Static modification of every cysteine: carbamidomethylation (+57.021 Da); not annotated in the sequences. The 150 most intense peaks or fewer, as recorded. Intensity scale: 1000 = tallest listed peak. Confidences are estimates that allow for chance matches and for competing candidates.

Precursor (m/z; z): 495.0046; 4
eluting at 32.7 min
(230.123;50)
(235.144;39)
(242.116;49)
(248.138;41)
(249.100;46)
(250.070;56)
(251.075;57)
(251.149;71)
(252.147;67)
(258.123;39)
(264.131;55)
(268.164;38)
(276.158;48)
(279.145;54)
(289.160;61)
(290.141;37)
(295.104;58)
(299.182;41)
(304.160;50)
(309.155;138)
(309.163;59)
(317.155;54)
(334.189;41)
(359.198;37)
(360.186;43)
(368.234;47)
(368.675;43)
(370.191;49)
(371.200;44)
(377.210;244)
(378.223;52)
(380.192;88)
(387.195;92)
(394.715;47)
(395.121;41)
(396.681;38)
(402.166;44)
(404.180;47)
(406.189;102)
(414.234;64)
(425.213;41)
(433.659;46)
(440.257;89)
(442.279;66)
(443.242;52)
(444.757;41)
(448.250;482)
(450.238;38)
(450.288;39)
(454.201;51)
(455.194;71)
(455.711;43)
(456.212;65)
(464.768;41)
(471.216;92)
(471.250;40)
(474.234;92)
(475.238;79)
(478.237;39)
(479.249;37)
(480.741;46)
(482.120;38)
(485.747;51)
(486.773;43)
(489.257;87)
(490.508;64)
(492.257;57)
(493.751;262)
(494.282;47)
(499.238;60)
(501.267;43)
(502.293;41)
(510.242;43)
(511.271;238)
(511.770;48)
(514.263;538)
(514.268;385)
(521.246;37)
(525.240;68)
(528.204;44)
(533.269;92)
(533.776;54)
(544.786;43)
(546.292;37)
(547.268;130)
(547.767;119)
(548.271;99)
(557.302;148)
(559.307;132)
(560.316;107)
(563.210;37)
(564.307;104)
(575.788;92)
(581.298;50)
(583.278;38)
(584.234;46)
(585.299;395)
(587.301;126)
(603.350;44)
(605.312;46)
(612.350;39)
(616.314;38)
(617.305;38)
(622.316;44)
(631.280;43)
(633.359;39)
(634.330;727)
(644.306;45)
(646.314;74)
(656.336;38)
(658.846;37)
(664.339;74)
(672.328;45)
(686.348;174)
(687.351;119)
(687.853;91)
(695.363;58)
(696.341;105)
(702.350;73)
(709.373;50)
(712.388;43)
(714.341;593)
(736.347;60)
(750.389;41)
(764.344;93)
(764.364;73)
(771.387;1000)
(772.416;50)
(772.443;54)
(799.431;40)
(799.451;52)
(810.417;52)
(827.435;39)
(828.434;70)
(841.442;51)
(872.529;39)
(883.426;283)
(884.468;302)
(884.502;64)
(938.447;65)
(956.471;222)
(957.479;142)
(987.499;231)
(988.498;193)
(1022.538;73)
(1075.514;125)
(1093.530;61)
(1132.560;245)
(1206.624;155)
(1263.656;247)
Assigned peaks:
| m/z | ion |
|---|---|
| 771.387 | y6+ |
| 634.330 | y5+ |
| 714.341 | b6+ |
| 514.263 | b4+ |
| 448.250 | y4+ |
| 585.299 | b5+ |
| 884.468 | y7+ |
| 1263.656 | y10+ |
| 1132.560 | y9-H2O+ |
| 377.210 | y3+ |
| 511.271 | y8++ |
| 956.471 | b8+ |
| 686.348 | a6+ |
| 1206.624 | b10+ |
| 557.302 | a5+ |
| 957.479 | b8+ iso1 |
| 309.155 | y5-NH3++ |
| 547.268 | b9++ |
| 1075.514 | b9-H2O+ |
| 687.351 | a6+ iso1 |
| 547.767 | b9++ iso1 |
| 696.341 | b6-H2O+ |
| 548.271 | b9++ iso2 |
| 575.788 | y9++ |
| 380.192 | int(LEH) |
| 251.149 | int(HI) |
| 938.447 | b8-H2O+ |
| 490.508 | precursor-H2O++++ |
| 1093.530 | b9+ |
| 511.770 | y8++ iso1 |
| 672.328 | b11++ |
| 360.186 | y3-NH3+ |
| 799.431 | a7+ |
| 258.123 | int(WA) |
| 827.435 | b7+ |
| 616.314 | y5-H2O+ |
| 617.305 | y5-NH3+ |
| 359.198 | y3-H2O+ |
Top hit: LREDAELEHIHWATTR (99%)
Mods: none | Monoisotopic mass: 1975.9864 Da | Precursor error: +1.5 ppm | Explained intensity: 51% | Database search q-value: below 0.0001 | From protein: 5-dehydro-2-deoxygluconokinase IolC (iolC, A0A0H3C6B4) | Protein positions: 341-356 | Species: Caulobacter vibrioides | Precursor neutral mass: 1975.989 Da

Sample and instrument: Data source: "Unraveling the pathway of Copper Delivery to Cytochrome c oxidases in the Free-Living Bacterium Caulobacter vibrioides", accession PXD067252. Sample source (organism): Caulobacter vibrioides NA1000. The sample: strain: NA1000; material: whole cells. Protein cleavage by trypsin. Instrument = timsTOF Pro.